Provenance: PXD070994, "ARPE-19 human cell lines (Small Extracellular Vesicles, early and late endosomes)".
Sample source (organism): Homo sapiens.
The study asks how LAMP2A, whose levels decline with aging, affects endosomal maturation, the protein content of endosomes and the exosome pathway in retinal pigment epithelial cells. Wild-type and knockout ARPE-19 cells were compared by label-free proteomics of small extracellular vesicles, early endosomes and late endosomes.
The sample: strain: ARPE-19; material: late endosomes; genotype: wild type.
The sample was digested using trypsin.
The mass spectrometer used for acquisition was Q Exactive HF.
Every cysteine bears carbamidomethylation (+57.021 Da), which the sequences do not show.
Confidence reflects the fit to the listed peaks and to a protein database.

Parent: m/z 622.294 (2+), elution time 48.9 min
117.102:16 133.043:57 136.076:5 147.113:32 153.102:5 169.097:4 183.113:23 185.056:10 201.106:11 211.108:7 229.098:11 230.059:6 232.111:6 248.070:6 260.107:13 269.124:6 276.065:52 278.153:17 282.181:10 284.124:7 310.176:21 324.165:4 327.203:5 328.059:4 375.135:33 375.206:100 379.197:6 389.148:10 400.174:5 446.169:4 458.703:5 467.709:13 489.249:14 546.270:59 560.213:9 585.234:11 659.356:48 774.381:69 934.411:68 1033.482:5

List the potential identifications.
(-17.03)-QVVCDLGNPMK (prob. 0.99)

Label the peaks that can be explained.
133.043 immonium C(cam) | 147.113 y1 | 183.113 a2 | 211.108 b2 | 232.111 internal VC-CO | 248.070 internal CD-CO | 260.107 internal VC | 269.124 internal GNP | 276.065 internal CD | 278.153 y2 | 282.181 a3 | 310.176 b3 | 375.135 internal VCD | 375.206 y3 | 389.148 internal CDL | 446.169 internal CDLG | 458.703 y8-H2O++ | 467.709 y8++ | 489.249 y4 | 546.270 y5 | 585.234 b5 | 659.356 y6 | 774.381 y7 | 934.411 y8 | 1033.482 y9

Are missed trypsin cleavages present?
None.

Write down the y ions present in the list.
y1, y2, y3, y4, y5, y6, y7, y8 and y9.

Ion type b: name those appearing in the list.
b2, b3 and b5.